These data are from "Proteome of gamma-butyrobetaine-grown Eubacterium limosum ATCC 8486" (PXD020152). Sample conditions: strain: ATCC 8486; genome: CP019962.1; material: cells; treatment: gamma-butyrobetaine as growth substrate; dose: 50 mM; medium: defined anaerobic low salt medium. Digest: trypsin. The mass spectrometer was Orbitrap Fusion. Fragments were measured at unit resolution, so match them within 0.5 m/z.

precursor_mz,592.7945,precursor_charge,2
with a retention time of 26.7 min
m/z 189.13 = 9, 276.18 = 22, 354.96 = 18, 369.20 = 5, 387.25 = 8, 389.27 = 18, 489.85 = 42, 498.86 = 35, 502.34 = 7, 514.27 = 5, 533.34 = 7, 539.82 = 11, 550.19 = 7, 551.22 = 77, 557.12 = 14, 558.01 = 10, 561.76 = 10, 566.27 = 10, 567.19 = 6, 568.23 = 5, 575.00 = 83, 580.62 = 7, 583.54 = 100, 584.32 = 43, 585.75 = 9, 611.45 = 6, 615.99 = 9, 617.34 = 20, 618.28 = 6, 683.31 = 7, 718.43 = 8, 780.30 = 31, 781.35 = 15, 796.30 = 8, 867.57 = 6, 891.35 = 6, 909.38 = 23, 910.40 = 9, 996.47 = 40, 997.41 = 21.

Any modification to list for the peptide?
None.

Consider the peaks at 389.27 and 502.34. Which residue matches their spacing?
The observed gap, 113.07, agrees with the residue mass of leucine or isoleucine (L/I), 113.08.

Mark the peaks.
389.27 (y3) | 502.34 (y4) | 617.34 (y5) | 780.30 (y6) | 996.47 (y8) | 498.86 (y8++) | 189.13 (b2) | 568.23 (b5) | 683.31 (b6) | 796.30 (b7) | 489.85 (y8-H2O++) | 387.25 (b4-H2O) | 550.19 (b5-H2O) | 276.18 (y2 or b3) | 909.38 (b8 or y7) | 583.54 (precursor-H2O++) | 618.28 (y5 iso1) | 781.35 (y6 iso1) | 997.41 (y8 iso1)

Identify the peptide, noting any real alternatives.
STSEYDLITR
Certainty: 99%

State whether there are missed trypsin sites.
No site was missed.